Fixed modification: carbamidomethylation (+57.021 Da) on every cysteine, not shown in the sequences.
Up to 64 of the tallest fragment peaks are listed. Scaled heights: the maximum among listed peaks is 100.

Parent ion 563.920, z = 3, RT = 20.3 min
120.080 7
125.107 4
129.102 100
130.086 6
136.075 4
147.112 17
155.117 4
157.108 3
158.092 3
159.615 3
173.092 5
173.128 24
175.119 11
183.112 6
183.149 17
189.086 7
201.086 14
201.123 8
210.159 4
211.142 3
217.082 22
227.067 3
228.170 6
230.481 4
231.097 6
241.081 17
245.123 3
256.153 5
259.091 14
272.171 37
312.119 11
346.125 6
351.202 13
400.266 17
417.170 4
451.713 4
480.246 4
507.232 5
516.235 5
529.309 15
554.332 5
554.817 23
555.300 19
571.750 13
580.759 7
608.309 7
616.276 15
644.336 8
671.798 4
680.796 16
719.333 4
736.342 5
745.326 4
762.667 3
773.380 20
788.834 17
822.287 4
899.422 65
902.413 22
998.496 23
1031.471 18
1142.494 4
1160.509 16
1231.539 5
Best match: LSEEAEEEEDEKPR, probability 99%
Mods: none; Elemental formula: C68H108N18O32; Matched intensity: 40%; Bond coverage: 13 of 13; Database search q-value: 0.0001; Protein match: Putative nucleolar protein 5 (TGGT1_205510, S7UUJ5); Measured neutral mass: 1688.738 Da
Assignments: 175.119 [y1]; 272.171 [y2]; 400.266 [y3]; 529.309 [y4]; 644.336 [y5]; 773.380 [y6]; 902.413 [y7]; 451.713 [y7++]; 1031.471 [y8]; 516.235 [y8++]; 1160.509 [y9]; 580.759 [y9++]; 1231.539 [y10]; 616.276 [y10++]; 680.796 [y11++]; 788.834 [y13++]; 201.123 [b2]; 157.108 [y1-H2O]; 158.092 [y1-NH3]; 256.153 [y4-H2O++]; 507.232 [y8-H2O++]; 1142.494 [y9-H2O]; 571.750 [y9-H2O++]; 671.798 [y11-H2O++]; 183.112 [b2-H2O]; 173.128 [a2]; 346.125 [internal-SEE]

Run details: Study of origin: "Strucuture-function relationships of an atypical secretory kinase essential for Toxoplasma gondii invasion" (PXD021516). The sample under study is from Toxoplasma gondii GT1. Protease used: trypsin. Mass spectrometer: Q Exactive Plus.